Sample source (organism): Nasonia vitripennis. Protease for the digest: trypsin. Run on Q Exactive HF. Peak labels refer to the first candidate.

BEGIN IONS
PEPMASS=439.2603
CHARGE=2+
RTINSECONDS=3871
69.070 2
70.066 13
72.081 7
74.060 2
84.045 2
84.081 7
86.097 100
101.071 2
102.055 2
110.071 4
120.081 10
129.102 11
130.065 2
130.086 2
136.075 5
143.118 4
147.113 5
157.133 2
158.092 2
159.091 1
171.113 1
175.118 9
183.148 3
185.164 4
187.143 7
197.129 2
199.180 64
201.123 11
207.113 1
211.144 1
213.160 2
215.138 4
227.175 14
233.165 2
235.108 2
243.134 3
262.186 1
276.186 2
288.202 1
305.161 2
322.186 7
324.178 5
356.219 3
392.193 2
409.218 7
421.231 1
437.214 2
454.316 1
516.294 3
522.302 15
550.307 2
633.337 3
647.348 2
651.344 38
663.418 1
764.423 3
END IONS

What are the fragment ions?
86.10 (imm(L/I)) | 199.18 (a_2) | 651.34 (y_5) | 522.30 (y_4) | 227.18 (b_2) | 201.12 (internal-LS) | 120.08 (imm(F)) | 175.12 (y_1) | 322.19 (y_2) | 409.22 (y_3) | 215.14 (internal-IE-28) | 243.13 (internal-IE) | 356.22 (b_3) | 764.42 (y_6) | 633.34 (y_5-18) | 305.16 (y_2-17) | 392.19 (y_3-17) | 84.05 (imm(E-18)) | 158.09 (y_1-17) | 102.06 (imm(E)) | 235.11 (internal-SF) | 207.11 (internal-SF-28)

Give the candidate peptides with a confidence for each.
LIELSFR
Probability correct: 0.99

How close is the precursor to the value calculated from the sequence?
The computed m/z is 439.2607; the error is therefore -1.0 ppm.

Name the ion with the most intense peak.
The ion observed at m/z 86.097 is imm(L/I). It represents the immonium ion of leucine or isoleucine.

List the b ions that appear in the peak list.
b2 and b3.